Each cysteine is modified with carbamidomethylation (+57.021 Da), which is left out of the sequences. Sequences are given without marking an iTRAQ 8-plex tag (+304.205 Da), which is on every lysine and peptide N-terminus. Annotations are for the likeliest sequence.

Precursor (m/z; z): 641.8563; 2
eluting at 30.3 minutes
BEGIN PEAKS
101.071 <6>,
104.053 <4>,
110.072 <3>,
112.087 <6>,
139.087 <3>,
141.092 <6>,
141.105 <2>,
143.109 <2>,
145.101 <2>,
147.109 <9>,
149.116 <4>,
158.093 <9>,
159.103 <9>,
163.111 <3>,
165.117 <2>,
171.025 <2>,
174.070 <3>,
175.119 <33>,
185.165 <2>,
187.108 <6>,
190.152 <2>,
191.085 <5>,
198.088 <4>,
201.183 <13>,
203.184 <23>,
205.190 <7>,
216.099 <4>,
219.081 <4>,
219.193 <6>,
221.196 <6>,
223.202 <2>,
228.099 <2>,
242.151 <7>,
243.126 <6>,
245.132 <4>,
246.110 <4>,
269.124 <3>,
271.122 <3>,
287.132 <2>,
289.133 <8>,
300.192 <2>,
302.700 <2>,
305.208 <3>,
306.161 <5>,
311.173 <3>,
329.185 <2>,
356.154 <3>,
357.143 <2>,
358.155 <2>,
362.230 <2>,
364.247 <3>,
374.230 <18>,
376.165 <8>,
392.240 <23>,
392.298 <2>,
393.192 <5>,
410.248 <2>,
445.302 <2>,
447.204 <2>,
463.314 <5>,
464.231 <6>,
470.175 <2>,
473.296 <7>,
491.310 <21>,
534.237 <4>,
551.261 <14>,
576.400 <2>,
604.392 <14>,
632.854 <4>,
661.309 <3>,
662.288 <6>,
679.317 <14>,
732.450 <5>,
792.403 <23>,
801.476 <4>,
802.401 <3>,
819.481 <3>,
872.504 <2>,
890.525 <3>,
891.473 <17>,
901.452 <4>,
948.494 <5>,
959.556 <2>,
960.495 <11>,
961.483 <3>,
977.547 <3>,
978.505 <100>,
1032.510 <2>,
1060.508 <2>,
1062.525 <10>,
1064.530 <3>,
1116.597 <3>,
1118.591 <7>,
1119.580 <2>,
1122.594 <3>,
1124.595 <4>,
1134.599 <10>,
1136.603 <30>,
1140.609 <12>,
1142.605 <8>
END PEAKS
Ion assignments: 175.12: y1, 392.24: b1, 792.40: y7, 491.31: b2, 891.47: y8, 604.39: b3, 551.26: y5, 679.32: y6, 158.09: y1-NH3, 289.13: y2-NH3, 376.17: y3-NH3, 473.30: b2-H2O, 101.07: imm(Q), 662.29: y6-NH3, 464.23: y4, 112.09: imm(R-NH3), 463.31: a2, 393.19: y3, 732.45: b4, 306.16: y2, 104.05: imm(M), 801.48: b5-H2O, 632.85: precursor-H2O^2, 534.24: y5-NH3, 246.11: int. SAS, 819.48: b5, 364.25: a1, 661.31: y6-H2O, 890.53: b6, 977.55: b7, 447.20: y4-NH3, 872.50: b6-H2O, 576.40: a3, 228.10: int. SAS-H2O, 959.56: b7-H2O
Hits:
* SVIQSASMR (prob. 99%)
Chemical formula: C46[13C]7H95N16[15N]O17S | Mass error: -2.9 ppm | Intensity explained: 39% | Cleavages seen: 8 of 8 | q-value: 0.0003 | Protein match: Abhydrolase domain containing 11 (ABHD11, A0A452FPV9) | Protein's organism: Capra hircus | Neutral mass: 1281.698 Da

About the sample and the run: The sample comes from Capra hircus. Proteins were digested with trypsin. Spectra were acquired on Q Exactive HF.